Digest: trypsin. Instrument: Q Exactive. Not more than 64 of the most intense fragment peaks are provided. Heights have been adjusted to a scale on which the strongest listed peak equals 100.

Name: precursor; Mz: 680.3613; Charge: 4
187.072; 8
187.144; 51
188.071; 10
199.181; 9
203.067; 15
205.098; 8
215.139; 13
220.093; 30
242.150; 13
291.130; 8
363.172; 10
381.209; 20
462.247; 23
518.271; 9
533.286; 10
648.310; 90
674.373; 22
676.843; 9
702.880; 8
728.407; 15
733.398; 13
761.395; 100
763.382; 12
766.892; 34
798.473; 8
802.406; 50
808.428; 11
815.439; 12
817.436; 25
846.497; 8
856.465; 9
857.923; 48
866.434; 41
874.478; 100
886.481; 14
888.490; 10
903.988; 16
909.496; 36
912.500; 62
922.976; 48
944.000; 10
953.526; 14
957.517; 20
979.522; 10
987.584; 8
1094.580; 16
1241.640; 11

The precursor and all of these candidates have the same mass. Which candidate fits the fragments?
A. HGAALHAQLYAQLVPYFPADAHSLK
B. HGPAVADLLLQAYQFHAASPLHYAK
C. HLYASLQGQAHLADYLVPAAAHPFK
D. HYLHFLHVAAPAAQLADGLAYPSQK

B, which is HGPAVADLLLQAYQFHAASPLHYAK. Matched b and y ions by option: 0 for A, 19 for B, 0 for C and 1 for D.

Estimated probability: 0.99
What each peak is: int(AD) (187.072); int(LQ) (242.150); b4 (363.172); y3 (381.209); b5 (462.247); y4 (518.271); b6 (533.286); b7 (648.310); y12-17^2+ (676.843); y6 (728.407); a8 (733.398); b8 (761.395); y13^2+ (766.892); y14^2+ (802.406); y7 (815.439); b9-18 (856.465); y15-17^2+ (857.923); y15^2+ (866.434); b9 (874.478); y8 (886.481); y16^2+ (922.976); y9 (957.517); y17^2+ (979.522); y10 (1094.580); y11 (1241.640)